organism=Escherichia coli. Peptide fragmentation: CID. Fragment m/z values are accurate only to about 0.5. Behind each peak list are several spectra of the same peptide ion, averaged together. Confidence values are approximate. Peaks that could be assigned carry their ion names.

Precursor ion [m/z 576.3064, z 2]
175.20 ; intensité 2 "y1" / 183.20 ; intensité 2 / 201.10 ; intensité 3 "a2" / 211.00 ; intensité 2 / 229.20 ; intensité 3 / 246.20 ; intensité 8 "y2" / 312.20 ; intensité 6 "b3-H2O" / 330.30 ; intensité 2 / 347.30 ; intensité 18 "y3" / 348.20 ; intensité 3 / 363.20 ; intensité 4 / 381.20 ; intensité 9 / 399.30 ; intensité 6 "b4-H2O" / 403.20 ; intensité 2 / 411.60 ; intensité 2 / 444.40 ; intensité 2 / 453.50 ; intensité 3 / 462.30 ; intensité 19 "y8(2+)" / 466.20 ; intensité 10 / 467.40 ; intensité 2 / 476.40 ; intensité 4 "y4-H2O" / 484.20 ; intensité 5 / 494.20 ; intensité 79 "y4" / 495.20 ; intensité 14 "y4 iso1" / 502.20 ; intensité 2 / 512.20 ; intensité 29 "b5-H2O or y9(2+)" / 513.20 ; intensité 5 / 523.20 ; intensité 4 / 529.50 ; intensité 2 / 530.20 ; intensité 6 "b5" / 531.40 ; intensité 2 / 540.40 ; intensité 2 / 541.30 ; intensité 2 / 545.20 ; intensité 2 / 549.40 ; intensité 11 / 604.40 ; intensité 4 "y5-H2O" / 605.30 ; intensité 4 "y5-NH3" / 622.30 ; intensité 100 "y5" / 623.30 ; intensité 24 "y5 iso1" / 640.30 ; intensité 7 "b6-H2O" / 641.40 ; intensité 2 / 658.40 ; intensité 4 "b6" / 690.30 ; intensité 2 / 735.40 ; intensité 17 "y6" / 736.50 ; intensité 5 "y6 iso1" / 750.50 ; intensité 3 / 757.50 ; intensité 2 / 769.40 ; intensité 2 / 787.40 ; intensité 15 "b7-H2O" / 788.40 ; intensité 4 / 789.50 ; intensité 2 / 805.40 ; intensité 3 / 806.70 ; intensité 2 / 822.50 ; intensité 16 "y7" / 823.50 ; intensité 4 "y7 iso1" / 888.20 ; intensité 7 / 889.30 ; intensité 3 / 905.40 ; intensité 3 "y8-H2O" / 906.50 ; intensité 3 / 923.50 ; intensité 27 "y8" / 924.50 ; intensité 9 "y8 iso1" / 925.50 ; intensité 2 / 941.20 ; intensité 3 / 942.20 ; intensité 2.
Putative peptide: EVTSIQFTAR (firm)
Mods: none
Calculated monoisotopic mass: 1150.5982 Da